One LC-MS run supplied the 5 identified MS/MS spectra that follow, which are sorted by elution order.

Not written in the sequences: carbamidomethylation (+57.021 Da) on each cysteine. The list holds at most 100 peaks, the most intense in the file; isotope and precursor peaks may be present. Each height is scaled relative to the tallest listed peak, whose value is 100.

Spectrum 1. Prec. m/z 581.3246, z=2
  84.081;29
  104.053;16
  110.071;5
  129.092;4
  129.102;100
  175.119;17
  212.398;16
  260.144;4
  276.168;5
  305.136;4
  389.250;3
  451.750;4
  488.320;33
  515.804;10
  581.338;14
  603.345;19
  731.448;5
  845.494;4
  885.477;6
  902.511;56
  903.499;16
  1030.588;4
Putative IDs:
#1 MKGNKDVITR | almost certain, 99%
Bond coverage: 9 of 9
Fragment ions: 84.081 imm. K-NH3 | 104.053 imm. M | 175.119 y1+ | 260.144 b2+ | 276.168 y2+ | 389.250 y3+ | 451.750 y8++ | 488.320 y4+ | 515.804 y9++ | 603.345 y5+ | 731.448 y6+ | 845.494 y7+ | 885.477 y8-NH3+ | 902.511 y8+ | 1030.588 y9+

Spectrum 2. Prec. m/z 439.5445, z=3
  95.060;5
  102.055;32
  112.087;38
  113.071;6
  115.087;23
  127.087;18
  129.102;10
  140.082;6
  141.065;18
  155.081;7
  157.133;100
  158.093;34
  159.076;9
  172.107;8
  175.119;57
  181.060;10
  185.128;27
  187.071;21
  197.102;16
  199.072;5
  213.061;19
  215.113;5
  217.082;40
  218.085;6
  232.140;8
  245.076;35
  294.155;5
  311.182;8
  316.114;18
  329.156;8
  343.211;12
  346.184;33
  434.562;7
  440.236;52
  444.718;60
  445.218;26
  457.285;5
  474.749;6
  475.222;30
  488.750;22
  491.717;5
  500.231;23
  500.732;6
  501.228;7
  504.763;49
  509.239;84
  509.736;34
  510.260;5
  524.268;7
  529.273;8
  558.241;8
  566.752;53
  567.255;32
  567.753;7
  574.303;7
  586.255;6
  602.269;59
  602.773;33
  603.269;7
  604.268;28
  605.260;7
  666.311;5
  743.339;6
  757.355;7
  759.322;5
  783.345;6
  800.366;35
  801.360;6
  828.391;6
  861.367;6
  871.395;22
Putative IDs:
#1 LADEAGREENGR | almost certain, 99%
Bond coverage: 10 of 11
Fragment ions: 102.055 imm. E | 112.087 imm. R-NH3 | 157.133 a2+ | 158.093 y1-NH3+ | 159.076 int(AD-CO) | 175.119 y1+ | 185.128 b2+ | 187.071 int(AD) | 215.113 y2-NH3+ | 217.082 int(DE-CO) | 218.085 int(DE-CO) isotope | 232.140 y2+ | 245.076 int(DE) | 316.114 int(ADE) | 329.156 y3-NH3+ | 346.184 y3+ | 444.718 y8++ | 445.218 y8++ isotope | 475.222 y4+ | 500.231 b5+ | 509.239 y9++ | 509.736 y9++ isotope | 558.241 y10-NH3++ | 566.752 y10++ | 567.255 y10++ isotope | 567.753 y10++ 2nd isotope | 586.255 y5-H2O+ | 602.269 y11++ | 602.773 y11++ isotope | 604.268 y5+ | 743.339 y6-NH3+ | 800.366 y7-NH3+ | 871.395 y8-NH3+

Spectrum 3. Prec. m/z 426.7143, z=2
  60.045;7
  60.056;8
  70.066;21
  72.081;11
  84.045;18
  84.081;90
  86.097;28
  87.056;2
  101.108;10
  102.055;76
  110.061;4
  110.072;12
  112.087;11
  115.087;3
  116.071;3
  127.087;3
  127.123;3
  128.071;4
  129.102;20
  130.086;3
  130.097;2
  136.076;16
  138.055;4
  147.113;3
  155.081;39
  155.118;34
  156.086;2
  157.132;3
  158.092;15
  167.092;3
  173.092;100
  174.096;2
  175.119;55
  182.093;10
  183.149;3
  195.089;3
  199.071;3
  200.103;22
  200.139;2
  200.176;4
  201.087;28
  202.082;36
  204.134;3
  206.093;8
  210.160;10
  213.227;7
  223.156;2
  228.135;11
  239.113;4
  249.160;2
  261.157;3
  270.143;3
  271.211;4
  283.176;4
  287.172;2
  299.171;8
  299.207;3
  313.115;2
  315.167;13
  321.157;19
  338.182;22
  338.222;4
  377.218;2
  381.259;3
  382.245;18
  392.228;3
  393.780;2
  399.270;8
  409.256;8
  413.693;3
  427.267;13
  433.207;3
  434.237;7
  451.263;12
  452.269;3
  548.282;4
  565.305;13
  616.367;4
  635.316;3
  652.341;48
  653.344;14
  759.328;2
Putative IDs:
#1 AESNLYR | almost certain, 98%
Bond coverage: 5 of 6
Fragment ions: 60.045 imm. S | 84.045 imm. E-H2O | 86.097 imm. L/I | 87.056 imm. N | 102.055 imm. E | 112.087 imm. R-NH3 | 136.076 imm. Y | 158.092 y1-NH3+ | 173.092 a2+ | 174.096 a2+ isotope | 175.119 y1+ | 201.087 b2+ | 315.167 int(SNL) | 321.157 y2-NH3+ | 338.182 y2+ | 434.237 y3-NH3+ | 451.263 y3+ | 452.269 y3+ isotope | 548.282 y4-NH3+ | 565.305 y4+ | 635.316 y5-NH3+ | 652.341 y5+ | 653.344 y5+ isotope

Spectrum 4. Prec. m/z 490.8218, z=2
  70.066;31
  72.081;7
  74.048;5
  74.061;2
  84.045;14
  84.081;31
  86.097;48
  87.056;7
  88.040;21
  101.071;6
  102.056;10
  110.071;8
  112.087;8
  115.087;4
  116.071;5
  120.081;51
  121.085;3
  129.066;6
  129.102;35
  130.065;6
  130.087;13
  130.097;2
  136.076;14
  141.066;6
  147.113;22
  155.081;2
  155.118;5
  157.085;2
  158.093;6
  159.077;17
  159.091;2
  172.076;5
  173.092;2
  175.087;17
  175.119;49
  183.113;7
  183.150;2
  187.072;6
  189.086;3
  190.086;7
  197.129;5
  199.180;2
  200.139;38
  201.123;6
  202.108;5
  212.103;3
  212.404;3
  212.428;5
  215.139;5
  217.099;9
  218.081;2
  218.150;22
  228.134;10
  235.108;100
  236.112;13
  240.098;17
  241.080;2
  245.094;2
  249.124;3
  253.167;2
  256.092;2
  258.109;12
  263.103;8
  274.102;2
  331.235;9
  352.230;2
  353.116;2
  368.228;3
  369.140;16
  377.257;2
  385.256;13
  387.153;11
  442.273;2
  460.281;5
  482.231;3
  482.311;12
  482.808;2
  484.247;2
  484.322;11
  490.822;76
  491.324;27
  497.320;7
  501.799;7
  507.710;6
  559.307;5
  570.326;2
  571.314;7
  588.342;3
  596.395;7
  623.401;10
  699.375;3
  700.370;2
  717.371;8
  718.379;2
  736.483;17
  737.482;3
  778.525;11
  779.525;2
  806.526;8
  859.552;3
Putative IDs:
#1 NLLRVPLR | highly likely, 85%
Bond coverage: 4 of 7
Fragment ions: 70.066 imm. P | 72.081 imm. V | 86.097 imm. L/I | 87.056 a1+ | 112.087 imm. R-NH3 | 158.093 y1-NH3+ | 175.119 y1+ | 200.139 a2+ | 228.134 b2+ | 368.228 y3-NH3+ | 377.257 y6++ | 385.256 y3+ | 482.311 p-NH3++ | 484.322 y4+ | 490.822 p++ | 491.324 p++ isotope | 497.320 b4+ | 623.401 y5-NH3+ | 736.483 y6-NH3+ | 737.482 y6-NH3+ isotope | 778.525 a7+ | 779.525 a7+ isotope | 806.526 b7+

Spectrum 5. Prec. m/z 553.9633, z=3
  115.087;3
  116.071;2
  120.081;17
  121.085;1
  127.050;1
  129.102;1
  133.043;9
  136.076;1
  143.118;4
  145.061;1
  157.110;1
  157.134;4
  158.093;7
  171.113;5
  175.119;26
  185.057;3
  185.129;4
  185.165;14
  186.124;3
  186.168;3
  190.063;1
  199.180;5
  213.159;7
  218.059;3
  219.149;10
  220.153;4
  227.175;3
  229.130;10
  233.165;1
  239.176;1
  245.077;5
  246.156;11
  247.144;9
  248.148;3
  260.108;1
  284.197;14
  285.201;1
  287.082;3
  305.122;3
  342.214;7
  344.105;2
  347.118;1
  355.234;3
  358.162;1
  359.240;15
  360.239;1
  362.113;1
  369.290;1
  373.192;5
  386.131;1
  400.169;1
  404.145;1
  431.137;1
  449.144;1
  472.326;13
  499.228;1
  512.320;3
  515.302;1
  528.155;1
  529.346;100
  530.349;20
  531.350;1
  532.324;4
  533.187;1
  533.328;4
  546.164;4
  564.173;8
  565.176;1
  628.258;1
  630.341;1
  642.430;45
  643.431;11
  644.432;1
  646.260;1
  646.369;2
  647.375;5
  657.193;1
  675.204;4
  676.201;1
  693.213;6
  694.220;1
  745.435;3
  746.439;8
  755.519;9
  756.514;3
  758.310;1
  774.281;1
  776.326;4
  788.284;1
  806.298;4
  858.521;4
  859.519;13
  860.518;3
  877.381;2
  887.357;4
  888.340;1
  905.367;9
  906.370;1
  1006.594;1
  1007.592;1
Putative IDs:
#1 IVCGSGSDELLGLLAR | almost certain, 99%
Bond coverage: 10 of 15
Fragment ions: 127.050 int(GS-H2O) | 133.043 imm. C(cam) | 143.118 int(LG-CO) | 145.061 int(GS) | 157.110 y1-H2O+ | 157.134 int(LA-CO) | 158.093 y1-NH3+ | 171.113 int(LG) | 175.119 y1+ | 185.129 int(LA) | 185.165 a2+ | 186.168 a2+ isotope | 190.063 int(CG-CO) | 199.180 int(LL-CO) | 213.159 b2+ | 218.059 int(CG) | 227.175 int(LL) | 229.130 y2-NH3+ | 245.077 int(DE) | 246.156 y2+ | 260.108 int(VC) | 284.197 int(LLG) | 285.201 int(LLG) isotope | 342.214 y3-NH3+ | 347.118 int(SGSD) | 355.234 int(GLLA) | 358.162 int(DEL) | 359.240 y3+ | 362.113 int(CGSG) | 373.192 b3+ | 472.326 y4+ | 512.320 y5-NH3+ | 529.346 y5+ | 530.349 y5+ isotope | 531.350 y5+ 2nd isotope | 642.430 y6+ | 643.431 y6+ isotope | 644.432 y6+ 2nd isotope | 755.519 y7+ | 758.310 b8-H2O+ | 776.326 b8+ | 887.357 b9-H2O+ | 905.367 b9+ | 906.370 b9+ isotope
Likely co-fragmented peptide: VFLVNPFIR [z=2] - 247.144 b2+ | 532.324 y4+ | 646.369 y5+ | 745.435 y6+ | 858.521 y7+

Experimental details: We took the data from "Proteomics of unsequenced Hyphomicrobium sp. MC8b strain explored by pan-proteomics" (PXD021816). Species of origin: Hyphomicrobium sp. MC8b. Cell pellets lysed in LDS buffer with bead beating; short SDS-PAGE, single gel band in-gel trypsin digestion; nanoLC C18 90-min gradient on Q Exactive HF, Top20 data-dependent HCD, label-free quantification. Recorded for this sample: strain: MC8b; material: cells; medium: mineral minimal medium; time: exponential phase; genome: PRJEB40967. Proteins were subjected to digestion with trypsin. MS instrument: Q Exactive HF.